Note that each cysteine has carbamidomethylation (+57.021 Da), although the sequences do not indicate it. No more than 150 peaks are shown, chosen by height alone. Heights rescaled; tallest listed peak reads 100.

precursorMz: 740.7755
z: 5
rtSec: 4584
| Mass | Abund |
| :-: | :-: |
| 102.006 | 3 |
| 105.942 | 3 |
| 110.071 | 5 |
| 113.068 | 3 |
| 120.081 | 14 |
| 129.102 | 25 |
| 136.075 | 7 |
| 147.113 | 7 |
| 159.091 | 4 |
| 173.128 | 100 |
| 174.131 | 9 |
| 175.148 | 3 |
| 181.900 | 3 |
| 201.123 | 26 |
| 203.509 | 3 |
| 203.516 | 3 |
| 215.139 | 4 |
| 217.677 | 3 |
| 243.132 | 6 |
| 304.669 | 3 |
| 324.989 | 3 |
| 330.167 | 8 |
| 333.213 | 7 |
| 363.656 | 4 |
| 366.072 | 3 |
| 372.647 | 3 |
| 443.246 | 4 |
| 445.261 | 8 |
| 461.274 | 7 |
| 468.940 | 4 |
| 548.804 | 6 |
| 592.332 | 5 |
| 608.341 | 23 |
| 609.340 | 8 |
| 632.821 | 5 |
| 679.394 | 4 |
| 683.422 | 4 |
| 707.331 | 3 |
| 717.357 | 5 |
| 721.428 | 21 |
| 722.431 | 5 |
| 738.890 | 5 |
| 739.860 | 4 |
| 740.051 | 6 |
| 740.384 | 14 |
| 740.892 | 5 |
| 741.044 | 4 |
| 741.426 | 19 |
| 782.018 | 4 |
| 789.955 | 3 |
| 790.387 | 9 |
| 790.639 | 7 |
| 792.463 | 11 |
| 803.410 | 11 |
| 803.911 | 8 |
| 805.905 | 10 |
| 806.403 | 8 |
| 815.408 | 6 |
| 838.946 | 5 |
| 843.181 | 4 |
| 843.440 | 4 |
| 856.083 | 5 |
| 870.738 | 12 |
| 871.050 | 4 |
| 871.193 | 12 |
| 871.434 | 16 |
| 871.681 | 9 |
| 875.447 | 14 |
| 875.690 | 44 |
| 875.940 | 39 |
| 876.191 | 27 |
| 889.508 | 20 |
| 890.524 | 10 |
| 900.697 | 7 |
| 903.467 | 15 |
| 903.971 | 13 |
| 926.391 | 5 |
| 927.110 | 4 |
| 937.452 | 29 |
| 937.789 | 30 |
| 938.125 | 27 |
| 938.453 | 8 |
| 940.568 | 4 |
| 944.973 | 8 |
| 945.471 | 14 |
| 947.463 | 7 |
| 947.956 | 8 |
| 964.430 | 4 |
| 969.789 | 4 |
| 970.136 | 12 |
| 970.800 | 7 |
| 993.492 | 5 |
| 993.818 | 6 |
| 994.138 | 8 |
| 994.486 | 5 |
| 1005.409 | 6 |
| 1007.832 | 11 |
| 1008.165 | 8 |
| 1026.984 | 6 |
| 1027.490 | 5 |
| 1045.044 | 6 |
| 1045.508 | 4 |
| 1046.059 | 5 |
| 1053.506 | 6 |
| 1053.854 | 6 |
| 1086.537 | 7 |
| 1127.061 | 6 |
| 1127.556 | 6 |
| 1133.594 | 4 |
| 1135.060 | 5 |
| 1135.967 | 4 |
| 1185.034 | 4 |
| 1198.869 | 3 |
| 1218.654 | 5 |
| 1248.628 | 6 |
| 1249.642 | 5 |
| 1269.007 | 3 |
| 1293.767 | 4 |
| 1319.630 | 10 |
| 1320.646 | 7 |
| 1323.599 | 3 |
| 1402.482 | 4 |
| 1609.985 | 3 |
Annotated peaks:
147.11 y1 +K
333.21 y3 +SV
461.27 y4 +Q
608.34 y5 +F
304.67 y5^2
721.43 y6 +L
889.51 y8 +PA
445.26 y8^2
1133.59 y10 +ED
1248.63 y11 +D
1319.63 y12 +A
805.91 y14^2 +YK
947.46 y17^2 +PAD
201.12 b2 +TV
330.17 b3 +E
443.25 b4 +I
792.46 b7 +VHI
838.95 b15^2
903.47 b16^2 +E
1045.04 b19^2 +PAD
856.08 b23^3
937.45 b25^3 +ED
969.79 b26^3 +P
993.49 b27^3 +A
129.10 y1-18
173.13 a2
215.14 internal EI-28
243.13 internal EI
110.07 immonium H
120.08 immonium F
136.08 immonium Y
174.13 a2 M+1
609.34 y5 M+1
722.43 y6 M+1
806.40 y14^2 M+1
903.97 b16^2 M+1
937.79 b25^3 M+1
938.13 b25^3 M+2
938.45 b25^3 M+3
947.96 y17^2 M+1
993.82 b27^3 M+1
1249.64 y11 M+1
Likeliest peptide: TVEIVHIDIADRSQVEPADYKADEDPALFQSVK via the M+1 peak - probable
PTMs: none
Elemental formula: C163H256N42O56
Calculated mass: 3697.8475 Da
Backbone bonds with an ion: 17 of 32
Source protein: Phosphatidylinositol transfer protein beta isoform (PITPNB, P48739)
Position in protein: 135-167
Species: Homo sapiens
Measured neutral mass: 3698.841 Da (M+1 peak)

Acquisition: Biological source: Homo sapiens. Peptides were produced with trypsin as the protease. Fragmentation was carried out by HCD.